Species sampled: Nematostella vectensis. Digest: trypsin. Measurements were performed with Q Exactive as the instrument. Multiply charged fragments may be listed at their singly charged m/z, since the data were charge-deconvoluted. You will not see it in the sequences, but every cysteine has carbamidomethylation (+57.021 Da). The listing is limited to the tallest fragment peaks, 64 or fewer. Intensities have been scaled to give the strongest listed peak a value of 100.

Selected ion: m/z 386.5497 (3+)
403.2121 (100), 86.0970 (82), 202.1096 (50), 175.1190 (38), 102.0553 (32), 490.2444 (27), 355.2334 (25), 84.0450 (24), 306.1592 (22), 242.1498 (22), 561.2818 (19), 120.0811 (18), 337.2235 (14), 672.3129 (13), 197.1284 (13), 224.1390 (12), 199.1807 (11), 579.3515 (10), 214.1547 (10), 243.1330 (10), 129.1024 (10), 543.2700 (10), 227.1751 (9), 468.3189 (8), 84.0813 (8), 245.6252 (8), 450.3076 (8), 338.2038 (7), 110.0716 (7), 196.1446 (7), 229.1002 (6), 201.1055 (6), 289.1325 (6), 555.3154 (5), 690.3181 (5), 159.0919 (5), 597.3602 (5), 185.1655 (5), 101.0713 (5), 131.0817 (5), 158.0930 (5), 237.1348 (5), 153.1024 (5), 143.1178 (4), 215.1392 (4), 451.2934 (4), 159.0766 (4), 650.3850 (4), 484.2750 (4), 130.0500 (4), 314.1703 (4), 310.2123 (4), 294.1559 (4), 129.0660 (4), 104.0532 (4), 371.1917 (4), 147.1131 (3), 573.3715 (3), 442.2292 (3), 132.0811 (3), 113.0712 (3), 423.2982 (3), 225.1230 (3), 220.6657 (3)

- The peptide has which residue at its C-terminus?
  R = arginine.

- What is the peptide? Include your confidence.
  QLIIEASPMR
Estimated probability: 99%
Other contenders: none found

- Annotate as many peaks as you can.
  175.12 [y1 +R]; 306.16 [y2 +M]; 403.21 [y3 +P]; 202.11 [y3++]; 490.24 [y4 +S]; 245.63 [y4++]; 561.28 [y5 +A]; 690.32 [y6 +E]; 242.15 [b2 +QL]; 355.23 [b3 +I]; 468.32 [b4 +I]; 597.36 [b5 +E]; 158.09 [y1-NH3]; 289.13 [y2-NH3]; 543.27 [y5-H2O]; 672.31 [y6-H2O]; 224.14 [b2-H2O]; 225.12 [b2-NH3]; 337.22 [b3-H2O]; 338.20 [b3-NH3]; 450.31 [b4-H2O]; 451.29 [b4-NH3]; 579.35 [b5-H2O]; 650.39 [b6-H2O]; 101.07 [a1]; 214.15 [a2]; 131.08 [int(AS-CO)]; 159.08 [int(AS)]; 199.18 [int(LI-CO)]; 201.11 [int(PM-CO)]; 215.14 [int(IE-CO)]; 227.18 [int(LI)]; 229.10 [int(PM)]; 243.13 [int(IE)]; 314.17 [int(IEA)]; 84.05 [imm(E-H2O)]; 86.10 [imm(L/I)]; 102.06 [imm(E)]; 104.05 [imm(M)]

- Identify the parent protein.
  Vitellogenin (NEMVEDRAFT_v1g205229, A7S177), residues 1163 to 1172.

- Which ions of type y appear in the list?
  y1, y2, y3, y4, y5 and y6.

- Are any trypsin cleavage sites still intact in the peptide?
  No site was missed.